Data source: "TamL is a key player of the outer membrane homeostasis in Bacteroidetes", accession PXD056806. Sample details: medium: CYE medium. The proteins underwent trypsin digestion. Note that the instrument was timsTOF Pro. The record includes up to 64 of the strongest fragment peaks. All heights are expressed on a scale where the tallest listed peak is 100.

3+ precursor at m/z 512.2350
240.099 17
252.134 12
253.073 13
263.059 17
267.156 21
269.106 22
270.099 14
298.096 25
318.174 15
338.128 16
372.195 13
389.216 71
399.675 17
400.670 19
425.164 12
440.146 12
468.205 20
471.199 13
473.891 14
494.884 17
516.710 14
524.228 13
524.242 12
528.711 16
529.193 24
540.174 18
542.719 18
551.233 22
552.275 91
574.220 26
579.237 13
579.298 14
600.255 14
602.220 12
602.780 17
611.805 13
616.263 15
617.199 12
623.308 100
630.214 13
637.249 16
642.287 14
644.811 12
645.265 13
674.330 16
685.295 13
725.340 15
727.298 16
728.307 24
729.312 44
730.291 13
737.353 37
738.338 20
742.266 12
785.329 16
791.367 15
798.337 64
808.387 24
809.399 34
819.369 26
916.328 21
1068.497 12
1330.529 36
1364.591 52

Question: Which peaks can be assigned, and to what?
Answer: 623.308: y6 | 552.275: y5 | 389.216: y4 | 798.337: b7 | 1364.591: y12 | 737.353: y7 | 808.387: y8 | 468.205: b4 | 399.675: b7(2+) | 602.780: y11(2+) | 727.298: b6 | 791.367: y8-NH3 | 318.174: y3 | 600.255: b11-H2O(2+) | 372.195: y4-NH3

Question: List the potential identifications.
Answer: GIC[Carbamidomethyl]HMQANAYANGK, probability 99%